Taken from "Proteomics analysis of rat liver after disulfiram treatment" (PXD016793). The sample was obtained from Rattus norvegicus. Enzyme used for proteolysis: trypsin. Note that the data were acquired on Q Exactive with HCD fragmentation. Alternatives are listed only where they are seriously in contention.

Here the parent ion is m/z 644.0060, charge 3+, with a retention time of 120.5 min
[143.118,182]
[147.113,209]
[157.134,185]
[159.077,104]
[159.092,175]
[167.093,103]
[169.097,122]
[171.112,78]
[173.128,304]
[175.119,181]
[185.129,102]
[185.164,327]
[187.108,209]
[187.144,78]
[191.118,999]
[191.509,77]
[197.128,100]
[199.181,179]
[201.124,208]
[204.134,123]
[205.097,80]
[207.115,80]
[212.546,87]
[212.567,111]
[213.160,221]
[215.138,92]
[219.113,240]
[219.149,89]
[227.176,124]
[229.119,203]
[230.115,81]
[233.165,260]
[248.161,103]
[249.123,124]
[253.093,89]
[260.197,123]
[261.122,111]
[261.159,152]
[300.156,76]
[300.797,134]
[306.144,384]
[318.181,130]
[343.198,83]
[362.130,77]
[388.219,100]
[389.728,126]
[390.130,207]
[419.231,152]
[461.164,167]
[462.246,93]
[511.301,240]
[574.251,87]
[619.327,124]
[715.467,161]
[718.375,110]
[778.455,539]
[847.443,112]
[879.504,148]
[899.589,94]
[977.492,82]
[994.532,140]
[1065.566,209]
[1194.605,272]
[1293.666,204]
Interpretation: AFTGFIVEADTPGIH[+57.0215]IGK
Reliability: tentative, 50%
Next best: AFTGFIVEADTPGIHIGK[+57.0215], doubtful, 25%
Measured neutral mass: 1928.996 Da
Matched peaks, assuming the first: a2 at 191.118 | y7 at 778.455 | internal-FTG at 306.144 | y11 at 1194.605 | b2 at 219.113 | y4 at 511.301 | y1 at 147.113 | y2-NH3 at 187.108 | y10 at 1065.566 | y12 at 1293.666 | internal-TGFI at 419.231 | y8 at 879.504 | y9 at 994.532 | internal-GFI at 318.181 | y7++ at 389.728 | b6-H2O at 619.327 | y2 at 204.134 | internal-PGIH[+57.0215] at 462.246 | internal-VEA at 300.156